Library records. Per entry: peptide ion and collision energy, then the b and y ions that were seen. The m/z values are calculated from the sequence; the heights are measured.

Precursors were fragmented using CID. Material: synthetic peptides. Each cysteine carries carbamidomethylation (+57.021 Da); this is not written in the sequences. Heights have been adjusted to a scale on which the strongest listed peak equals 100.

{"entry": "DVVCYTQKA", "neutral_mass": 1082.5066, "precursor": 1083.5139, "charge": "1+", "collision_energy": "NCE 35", "mzs": [994.466,968.487,869.419,866.371,770.350,738.313,637.265,610.320,474.202,447.256,346.208,314.171], "intensities": [21,72,53,42,100,58,41,31,22,45,6,4], "annotation": ["b8","y8","y7","b7","y6","b6","b5","y5","b4","y4","y3","b3"]}

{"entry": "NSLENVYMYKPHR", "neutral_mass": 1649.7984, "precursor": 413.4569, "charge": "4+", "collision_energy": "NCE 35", "mzs": [700.389,668.827,657.320,604.306,558.252,547.284,537.326,512.926,497.750,483.915,446.220,444.209,416.218,409.231,403.206,365.192,350.698,332.169,315.166,277.815,269.166,202.082,175.119], "intensities": [1,2,13,3,18,2,4,6,100,42,8,2,4,1,2,3,8,33,13,2,1,3,4], "annotation": ["y5","y10^2+","b6","y9^2+","b5","y8^2+","y4","y12^3+","y7^2+","y11^3+","y10^3+","b4","y6^2+","y3","y9^3+","y8^3+","y5^2+","y7^3+","b3","y6^3+","y4^2+","b2","y1"]}

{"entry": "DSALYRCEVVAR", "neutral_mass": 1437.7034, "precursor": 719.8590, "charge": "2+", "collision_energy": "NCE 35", "mzs": [1264.599,1236.652,1193.562,1094.494,995.425,733.366,706.352,662.346,618.830,597.285,573.336,547.750,445.237,444.293,345.224], "intensities": [6,1,4,4,8,5,2,100,2,4,3,1,2,7,1], "annotation": ["b11","y10","b10","b9","b8","y6","b6","y11^2+","y10^2+","b10^2+","y5","b9^2+","y7^2+","y4","y3"]}

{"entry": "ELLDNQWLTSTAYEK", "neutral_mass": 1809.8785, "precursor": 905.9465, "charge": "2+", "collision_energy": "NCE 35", "mzs": [1664.780,1568.759,1535.738,1455.675,1372.674,1340.648,1301.637,1226.605,1200.589,1113.557,1098.547,1012.510,912.467,899.426,841.425,799.383,784.883,728.341,713.346,698.336,670.828,611.304,585.288,549.777,510.256,471.245,439.219,356.218,276.155], "intensities": [5,4,6,19,7,16,2,19,3,12,75,17,46,2,3,100,44,3,11,57,5,21,5,3,17,6,23,3,4], "annotation": ["b14","y13","b13","y12","b12","y11","b11","y10","b10","b9","y9","b8","y8","b7","y14^2+","y7","y13^2+","y12^2+","b6","y6","y11^2+","y5","b5","y9^2+","y4","b4","y3","b3","y2"]}

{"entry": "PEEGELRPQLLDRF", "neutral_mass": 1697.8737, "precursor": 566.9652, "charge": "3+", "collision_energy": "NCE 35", "mzs": [888.494,811.394,801.418,767.405,736.896,689.354,672.375,663.382,655.293,643.864,579.343,550.298,542.209,522.801,518.757,454.727,444.751,437.214,413.167,406.201,356.145,322.187,227.103,166.086], "intensities": [3,2,21,10,100,4,34,6,1,5,22,15,5,6,12,2,3,1,1,2,4,5,7,2], "annotation": ["y7","b7","y13^2+","b13^2+","y12^2+","b12^2+","y11^2+","y5","b6","y10^2+","y9^2+","y4","b5","y8^2+","b9^2+","b8^2+","y7^2+","y3","b4","b7^2+","b3","y2","b2","y1"]}

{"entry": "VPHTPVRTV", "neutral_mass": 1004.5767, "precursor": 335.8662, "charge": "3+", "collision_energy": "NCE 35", "mzs": [672.404,571.356,453.761,444.756,435.235,405.235,375.235,316.182,286.182,218.121], "intensities": [1,5,100,43,2,2,1,1,9,4], "annotation": ["y6","y5","y8^2+","b8^2+","b4","y7^2+","y3","b6^2+","y5^2+","b4^2+"]}

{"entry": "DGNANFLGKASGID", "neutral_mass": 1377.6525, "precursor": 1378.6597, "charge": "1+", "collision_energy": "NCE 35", "mzs": [1263.633,1245.622,1206.611,1132.538,1092.568,1075.517,1021.531,988.485,917.448,907.488,789.353,760.420,732.331,647.336,619.247,590.314], "intensities": [100,57,7,9,8,24,10,54,11,11,6,15,10,27,6,7], "annotation": ["y13","b13","y12","b12","y11","b11","y10","b10","b9","y9","b8","y8","b7","y7","b6","y6"]}

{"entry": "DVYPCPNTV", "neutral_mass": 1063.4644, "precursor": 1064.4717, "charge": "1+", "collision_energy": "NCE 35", "mzs": [949.445,947.393,850.376,846.345,687.313,635.249,590.260,430.230], "intensities": [1,13,25,3,100,4,2,16], "annotation": ["y8","b8","y7","b7","y6","b5","y5","y4"]}